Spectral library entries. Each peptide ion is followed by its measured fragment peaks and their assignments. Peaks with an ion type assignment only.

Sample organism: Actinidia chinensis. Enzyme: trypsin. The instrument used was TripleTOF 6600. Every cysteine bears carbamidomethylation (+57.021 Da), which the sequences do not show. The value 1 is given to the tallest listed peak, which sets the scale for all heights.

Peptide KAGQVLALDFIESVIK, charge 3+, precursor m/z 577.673
[120.081, 0.255] = b3-H2O++
[147.113, 0.087] = y1
[183.112, 0.052] = b2-NH3
[229.120, 0.156] = internal-LD
[260.194, 0.052] = y2
[300.156, 0.069] = internal-ALD
[316.149, 0.069] = internal-ESV
[356.195, 0.052] = internal-AGQV
[385.224, 0.069] = b4
[446.302, 0.226] = y4
[484.286, 0.472] = b5
[522.304, 0.087] = b10++
[557.329, 0.118] = y5-H2O
[575.340, 0.736] = y5
[597.373, 0.545] = b6
[668.409, 0.976] = b7
[688.423, 0.690] = y6
[781.483, 0.277] = b8
[835.495, 0.566] = y7
[896.520, 0.485] = b9
[950.521, 1.000] = y8
[1043.586, 0.370] = b10
[1063.601, 0.108] = y9
[1134.645, 0.192] = y10
Match confidence: 0.99

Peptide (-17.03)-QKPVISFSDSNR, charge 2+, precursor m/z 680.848
[175.117, 0.044] = y1
[197.130, 0.176] = internal-PV
[240.135, 0.154] = b2
[376.201, 0.066] = y3
[436.254, 0.177] = b4
[491.221, 0.088] = y4
[549.339, 0.417] = b5
[561.285, 0.219] = y10++
[578.256, 0.154] = y5
[616.811, 0.132] = y11-NH3++
[725.318, 0.176] = y6
[783.450, 0.089] = b7
[812.360, 1.000] = y7
[925.440, 0.635] = y8
[1024.498, 0.088] = y9
[1121.558, 0.435] = y10
Match confidence: 0.99

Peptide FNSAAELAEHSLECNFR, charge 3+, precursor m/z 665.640
[110.072, 0.049] = imm H
[120.081, 0.769] = imm F
[245.089, 0.174] = b2-NH3
[262.118, 0.271] = b2
[331.140, 0.198] = b3-H2O
[349.153, 0.173] = b3
[403.158, 0.099] = b4-NH3
[596.272, 0.123] = y4
[631.790, 0.148] = y10++
[688.329, 0.198] = y11++
[725.313, 0.123] = y5
[752.848, 0.296] = y12++
[858.398, 0.074] = y15-H2O++
[924.425, 0.646] = y16++
[1062.474, 0.148] = y8
[1140.479, 0.025] = b11-NH3
[1191.500, 0.080] = y9
[1262.573, 0.100] = y10
[1575.733, 0.519] = y13
[1646.767, 0.148] = y14
[1733.784, 1.000] = y15
Match confidence: 0.99

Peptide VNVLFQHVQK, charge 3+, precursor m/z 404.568
[120.084, 0.023] = imm F
[129.105, 0.022] = y1-H2O
[130.087, 0.011] = y1-NH3
[147.115, 0.036] = y1
[185.166, 0.035] = internal-VL-CO
[186.124, 0.109] = a2
[197.093, 0.077] = b2-NH3
[213.161, 0.035] = internal-VL
[214.120, 0.404] = b2
[275.172, 0.019] = y2
[296.164, 0.011] = b3-NH3
[313.189, 0.058] = b3
[327.207, 0.031] = internal-NVL
[374.240, 0.025] = y3
[393.720, 0.341] = y6++
[398.896, 0.194] = prec-NH3+++
[409.248, 0.027] = b4-NH3
[450.263, 0.458] = y7++
[499.797, 1.000] = y8++
[511.304, 0.076] = y4
[548.306, 0.194] = y9-NH3++
[556.818, 0.872] = y9++
[622.330, 0.015] = y5-NH3
[639.362, 0.090] = y5
[769.402, 0.014] = y6-NH3
[786.434, 0.266] = y6
[838.464, 0.011] = b7
[899.519, 0.139] = y7
Match confidence: 0.99

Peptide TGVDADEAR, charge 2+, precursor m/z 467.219
[131.079, 0.046] = a2
[159.078, 0.046] = b2
[246.152, 0.046] = y2
[258.142, 0.115] = b3
[355.164, 0.033] = b4-H2O
[375.202, 0.037] = y3
[388.180, 0.055] = y7++
[416.698, 0.046] = y8++
[458.205, 0.046] = prec-H2O++
[490.225, 0.128] = y4
[561.266, 0.156] = y5
[658.284, 0.027] = y6-H2O
[676.291, 1.000] = y6
[775.357, 0.174] = y7
[832.375, 0.156] = y8
Match confidence: 0.99